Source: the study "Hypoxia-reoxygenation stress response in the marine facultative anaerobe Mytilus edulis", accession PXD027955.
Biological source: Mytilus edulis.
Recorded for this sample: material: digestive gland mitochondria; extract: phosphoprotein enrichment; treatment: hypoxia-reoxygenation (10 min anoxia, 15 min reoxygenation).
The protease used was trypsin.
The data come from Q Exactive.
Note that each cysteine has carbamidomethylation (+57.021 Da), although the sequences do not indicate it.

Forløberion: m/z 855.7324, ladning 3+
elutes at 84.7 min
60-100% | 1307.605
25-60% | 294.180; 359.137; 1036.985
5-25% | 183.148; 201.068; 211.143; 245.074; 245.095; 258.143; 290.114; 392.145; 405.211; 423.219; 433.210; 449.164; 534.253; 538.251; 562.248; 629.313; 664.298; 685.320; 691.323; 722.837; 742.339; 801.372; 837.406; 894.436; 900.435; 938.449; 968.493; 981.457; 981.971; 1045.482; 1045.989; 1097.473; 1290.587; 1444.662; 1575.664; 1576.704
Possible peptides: {"SAMSVQSSLVMHPINEYGTEEQK": "90%"}
Chemical formula: C108H173N29O39S2 | Theoretical neutral mass: 2564.1887 Da | Precursor mass error: -5.2 ppm | Intensity explained: 52% | Bonds covered: 8 of 22 | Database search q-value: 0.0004 | Precursor neutral mass: 2564.175 Da | Residues whose order the peaks leave open: S1-M3, S4-V5, L9-M11, P13-I14, N15-Y17, G18-K23
Matched peaks: y6 = 691.323 | y9 = 1097.473 | y11 = 1307.605 | y12 = 1444.662 | y12(2+) = 722.837 | y15(2+) = 894.436 | y17(2+) = 981.457 | y18(2+) = 1045.482 | b3 = 290.114 | y2-NH3 = 258.143 | y11-NH3 = 1290.587 | y18-NH3(2+) = 1036.985 | b4-H2O = 359.137 | internal PI-CO = 183.148 | internal PI = 211.143 | y18(2+) iso1 = 1045.989